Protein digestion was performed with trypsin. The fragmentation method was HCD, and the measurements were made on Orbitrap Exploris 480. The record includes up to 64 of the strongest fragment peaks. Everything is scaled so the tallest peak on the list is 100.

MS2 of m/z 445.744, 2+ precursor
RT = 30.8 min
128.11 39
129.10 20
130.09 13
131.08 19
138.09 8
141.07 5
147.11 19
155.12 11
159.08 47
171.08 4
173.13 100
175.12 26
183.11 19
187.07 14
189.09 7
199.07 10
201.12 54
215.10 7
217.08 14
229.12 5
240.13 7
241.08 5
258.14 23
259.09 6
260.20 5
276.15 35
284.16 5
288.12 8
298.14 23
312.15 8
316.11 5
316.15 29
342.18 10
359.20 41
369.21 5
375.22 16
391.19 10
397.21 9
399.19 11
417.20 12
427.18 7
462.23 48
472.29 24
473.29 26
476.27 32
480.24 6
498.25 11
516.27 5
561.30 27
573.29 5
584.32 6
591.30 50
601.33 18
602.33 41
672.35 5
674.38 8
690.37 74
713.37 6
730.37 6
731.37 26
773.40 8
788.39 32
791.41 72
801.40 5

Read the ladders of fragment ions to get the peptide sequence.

The precursor ion at m/z 445.744 carries charge 2+, so its neutral mass is 889.473 Da.

Stepping through the y ions from the C-terminus, beginning from water plus a proton (19.018):
y1 147.11: +128.09 = K
y2 276.15: +129.04 = E
y3 375.22: +99.07 = V
y4 476.27: +101.05 = T
y5 591.30: +115.03 = D
y6 690.37: +99.07 = V
y7 791.41: +101.04 = T
Mass difference, last y ion to MH+: 99.07 = V

b-ion ladder, read starting at the N-terminus, from a single proton (1.007):
b2 201.12: +200.11 = a gap that fits L/I + S, or T + V (order open)
b? 516.27: +315.15 = a gap (residues unknown)
Gap between the last b ion and the whole peptide (MH+, less water): 356.20 = a gap (residues unknown)

Match = VTVDTVEK, mass (calc.) = 889.476 Da.

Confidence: secure, 99%
Peak assignments: 129.10 [y1-H2O+]; 130.09 [y1-NH3+]; 147.11 [y1+]; 173.13 [a2+]; 183.11 [b2-H2O+]; 189.09 [DT-CO internal]; 199.07 [DT-H2O internal]; 201.12 [b2+]; 215.10 [VD internal]; 217.08 [DT internal]; 229.12 [VE internal]; 258.14 [y2-H2O+]; 276.15 [y2+]; 298.14 [TVD-H2O internal]; 316.15 [TVD internal]; 375.22 [y3+]; 397.21 [b4-H2O+]; 417.20 [TVDT internal]; 476.27 [y4+]; 498.25 [b5-H2O+]; 516.27 [b5+]; 573.29 [y5-H2O+]; 591.30 [y5+]; 672.35 [y6-H2O+]; 690.37 [y6+]; 773.40 [y7-H2O+]; 791.41 [y7+]
Further peaks fit a co-eluting peptide: TGEELPSR, charge 2, m/z 444.72; its peaks: 159.08 [b2+]; 175.12 [y1+]; 288.12 [b3+]; 359.20 [y3+]; 472.29 [y4+]; 601.33 [y5+]; 730.37 [y6+]